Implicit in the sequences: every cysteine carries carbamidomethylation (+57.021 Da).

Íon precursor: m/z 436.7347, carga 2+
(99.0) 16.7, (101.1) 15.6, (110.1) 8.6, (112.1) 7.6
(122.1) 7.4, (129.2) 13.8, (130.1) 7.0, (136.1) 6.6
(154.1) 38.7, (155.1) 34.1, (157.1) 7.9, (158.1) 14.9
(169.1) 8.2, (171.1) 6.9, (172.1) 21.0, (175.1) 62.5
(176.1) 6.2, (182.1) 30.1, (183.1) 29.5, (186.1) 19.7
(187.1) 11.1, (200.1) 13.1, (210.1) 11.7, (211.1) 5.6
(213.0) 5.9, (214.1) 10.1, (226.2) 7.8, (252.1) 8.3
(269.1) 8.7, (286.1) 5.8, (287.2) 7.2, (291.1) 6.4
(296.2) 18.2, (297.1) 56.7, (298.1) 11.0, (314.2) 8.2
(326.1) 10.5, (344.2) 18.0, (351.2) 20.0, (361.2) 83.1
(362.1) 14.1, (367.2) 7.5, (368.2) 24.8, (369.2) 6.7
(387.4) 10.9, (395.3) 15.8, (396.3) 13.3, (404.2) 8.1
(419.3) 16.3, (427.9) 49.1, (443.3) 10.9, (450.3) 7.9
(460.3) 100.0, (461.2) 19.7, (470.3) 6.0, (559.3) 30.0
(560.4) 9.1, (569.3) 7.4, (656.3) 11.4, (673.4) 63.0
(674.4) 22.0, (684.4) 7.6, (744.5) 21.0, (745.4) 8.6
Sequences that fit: {"QANVVGER": "near certain, 99%"}
Mods: none
Formula: C35H61N13O13
Mass error: +4.2 ppm
Bond coverage: 7 of 7
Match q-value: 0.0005
Protein match: Large ribosomal subunit protein uL15/eL18 domain-containing protein (Tb05.6E7.1030, Q57U68)
Location: 202-209
Observed mass: 871.455 Da
Peak identities:
  460.3 y4+
  361.2 y3+
  673.4 y6+
  175.1 y1+
  297.1 b3-NH3+
  427.9 prec-H2O++
  182.1 b2-H2O+
  559.3 y5+
  674.4 y6+ isotope
  744.5 y7+
  172.1 a2+
  461.2 y4+ isotope
  296.2 b3-H2O+
  344.2 y3-NH3+
  101.1 a1+
  158.1 y1-NH3+
  362.1 y3+ isotope
  200.1 b2+
  656.3 y6-NH3+
  560.4 y5+ isotope
  745.4 y7+ isotope
  314.2 b3+
  157.1 y1-H2O+
  569.3 b6+
  287.2 y2-NH3+

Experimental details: The sample was sourced from Trypanosoma brucei. Recorded for this sample: strain: procyclic form 29-13; material: mitochondrial extract; extract: streptavidin pulldown of biotinylated proteins; genotype: RESC6-TurboID, RESC14 RNAi. Protease: trypsin. Acquisition: HCD on Orbitrap Fusion Lumos. Expect fragment mass errors of up to 0.5 m/z.